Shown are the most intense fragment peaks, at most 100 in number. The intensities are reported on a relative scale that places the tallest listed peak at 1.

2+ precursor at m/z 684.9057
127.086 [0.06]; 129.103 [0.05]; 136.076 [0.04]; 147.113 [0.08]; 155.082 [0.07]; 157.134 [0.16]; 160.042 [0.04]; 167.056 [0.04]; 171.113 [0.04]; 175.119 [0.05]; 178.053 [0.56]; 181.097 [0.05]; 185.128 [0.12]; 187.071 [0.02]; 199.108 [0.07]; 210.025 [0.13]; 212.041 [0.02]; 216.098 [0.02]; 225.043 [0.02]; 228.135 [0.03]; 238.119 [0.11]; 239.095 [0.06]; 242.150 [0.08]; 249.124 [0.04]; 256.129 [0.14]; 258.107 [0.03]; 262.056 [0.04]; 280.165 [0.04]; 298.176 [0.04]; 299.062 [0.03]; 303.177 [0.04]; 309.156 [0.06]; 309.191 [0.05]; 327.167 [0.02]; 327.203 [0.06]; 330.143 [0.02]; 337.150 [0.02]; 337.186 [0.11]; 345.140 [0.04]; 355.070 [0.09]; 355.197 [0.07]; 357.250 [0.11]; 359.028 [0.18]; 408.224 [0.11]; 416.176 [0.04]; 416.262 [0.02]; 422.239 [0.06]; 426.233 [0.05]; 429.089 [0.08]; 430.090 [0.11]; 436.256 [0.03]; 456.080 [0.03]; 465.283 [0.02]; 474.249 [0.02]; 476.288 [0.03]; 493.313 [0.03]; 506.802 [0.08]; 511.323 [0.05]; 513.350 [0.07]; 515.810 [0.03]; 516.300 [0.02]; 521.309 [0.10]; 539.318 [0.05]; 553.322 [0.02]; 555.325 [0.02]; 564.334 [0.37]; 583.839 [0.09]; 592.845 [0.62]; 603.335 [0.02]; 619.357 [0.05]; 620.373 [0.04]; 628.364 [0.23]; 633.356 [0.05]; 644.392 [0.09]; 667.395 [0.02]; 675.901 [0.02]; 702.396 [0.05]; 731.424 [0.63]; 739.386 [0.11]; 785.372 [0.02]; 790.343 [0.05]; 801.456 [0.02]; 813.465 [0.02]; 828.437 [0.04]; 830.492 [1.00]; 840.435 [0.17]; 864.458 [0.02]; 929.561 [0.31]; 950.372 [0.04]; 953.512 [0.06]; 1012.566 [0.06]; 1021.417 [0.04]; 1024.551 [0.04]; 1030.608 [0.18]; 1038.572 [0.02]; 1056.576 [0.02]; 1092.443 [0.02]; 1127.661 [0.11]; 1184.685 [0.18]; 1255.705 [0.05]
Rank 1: LAGPTVVSMRPLK
Confidence: confident
Modified residues: none; Formula: C61H109N17O16S; Calculated monoisotopic mass: 1367.7959 Da; Precursor error: +0.7 ppm; Explained intensity: 64%; Backbone bonds with an ion: 11 of 12; Stretches of unproven order: P11-L12
Annotation: 147.11 -> y1; 357.25 -> y3; 513.35 -> y4; 644.39 -> y5; 731.42 -> y6; 830.49 -> y7; 929.56 -> y8; 465.28 -> y8 2+; 1030.61 -> y9; 515.81 -> y9 2+; 1127.66 -> y10; 564.33 -> y10 2+; 1184.69 -> y11; 592.85 -> y11 2+; 628.36 -> y12 2+; 185.13 -> b2; 242.15 -> b3; 539.32 -> b6; 1012.57 -> b10; 129.10 -> y1-H2O; 813.47 -> y7-NH3; 506.80 -> y9-H2O 2+; 555.33 -> y10-H2O 2+; 583.84 -> y11-H2O 2+; 619.36 -> y12-H2O 2+; 422.24 -> b5-H2O; 521.31 -> b6-H2O; 620.37 -> b7-H2O; 603.34 -> b12-NH3 2+; 157.13 -> a2; 511.32 -> a6; 675.90 -> p-H2O 2+; 127.09 -> int. GP-CO; 155.08 -> int. GP; 171.11 -> int. PT-CO; 181.10 -> int. PT-H2O; 199.11 -> int. PT; 238.12 -> int. GPT-H2O; 256.13 -> int. GPT; 280.17 -> int. PTV-H2O; 298.18 -> int. PTV; 327.17 -> int. AGPT; 355.20 -> int. GPTV; 474.25 -> int. VSMR

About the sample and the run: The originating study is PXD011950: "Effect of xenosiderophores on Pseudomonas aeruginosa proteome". Source species: Pseudomonas aeruginosa PAO1. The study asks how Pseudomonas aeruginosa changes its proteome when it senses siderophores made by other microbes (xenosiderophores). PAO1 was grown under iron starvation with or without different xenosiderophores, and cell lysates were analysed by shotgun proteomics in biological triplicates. Experimental condition: strain: PAO1; material: cell lysate; medium: iron-starvation medium. Proteolysis: trypsin. Spectrometer: Q Exactive.